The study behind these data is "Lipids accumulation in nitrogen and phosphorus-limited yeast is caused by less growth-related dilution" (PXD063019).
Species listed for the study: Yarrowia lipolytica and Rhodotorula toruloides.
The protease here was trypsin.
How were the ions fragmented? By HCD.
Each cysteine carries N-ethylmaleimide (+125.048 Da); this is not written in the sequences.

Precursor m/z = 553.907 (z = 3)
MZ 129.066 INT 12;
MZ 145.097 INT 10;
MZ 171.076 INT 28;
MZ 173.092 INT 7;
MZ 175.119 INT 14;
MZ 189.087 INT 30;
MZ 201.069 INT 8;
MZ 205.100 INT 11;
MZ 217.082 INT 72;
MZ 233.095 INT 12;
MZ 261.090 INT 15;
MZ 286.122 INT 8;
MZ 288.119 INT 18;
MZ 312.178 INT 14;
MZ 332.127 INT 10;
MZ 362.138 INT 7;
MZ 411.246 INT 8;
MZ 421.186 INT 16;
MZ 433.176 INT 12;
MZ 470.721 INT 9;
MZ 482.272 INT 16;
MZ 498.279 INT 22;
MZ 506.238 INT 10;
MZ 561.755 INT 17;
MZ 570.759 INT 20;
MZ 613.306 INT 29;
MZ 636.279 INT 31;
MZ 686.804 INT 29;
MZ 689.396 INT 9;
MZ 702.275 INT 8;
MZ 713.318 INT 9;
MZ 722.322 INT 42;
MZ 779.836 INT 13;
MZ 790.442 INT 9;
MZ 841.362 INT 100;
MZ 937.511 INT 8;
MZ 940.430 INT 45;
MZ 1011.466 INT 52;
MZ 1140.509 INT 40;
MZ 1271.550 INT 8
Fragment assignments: {"int(AT-CO)": 145.097, "int(AT)": 173.092, "y1+": 175.119, "a2+": 189.087, "int(TM-CO)": 205.100, "b2+": 217.082, "int(TM)": 233.095, "int(ME)": 261.090, "b3+": 288.119, "y2+": 312.178, "int(MEA)": 332.127, "int(TME)": 362.138, "y3+": 411.246, "y6++": 421.186, "int(ATME)": 433.176, "y7++": 470.721, "y4+": 498.279, "y8++": 506.238, "y9-H2O++": 561.755, "y9++": 570.759, "y5+": 613.306, "y10++": 636.279, "y11++": 686.804, "b7-H2O+": 702.275, "y12-H2O++": 713.318, "y12++": 722.322, "y13++": 779.836, "y6+": 841.362, "y7+": 940.430, "y8+": 1011.466, "y9+": 1140.509, "y10+": 1271.550}
Peptide candidates: {"TDATMEAVCDSVHR": "99%"}
PTMs: only the fixed ones | Intensity explained: 88% | Bond coverage: 13 of 13 | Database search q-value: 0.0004 | Observed mass: 1658.699 Da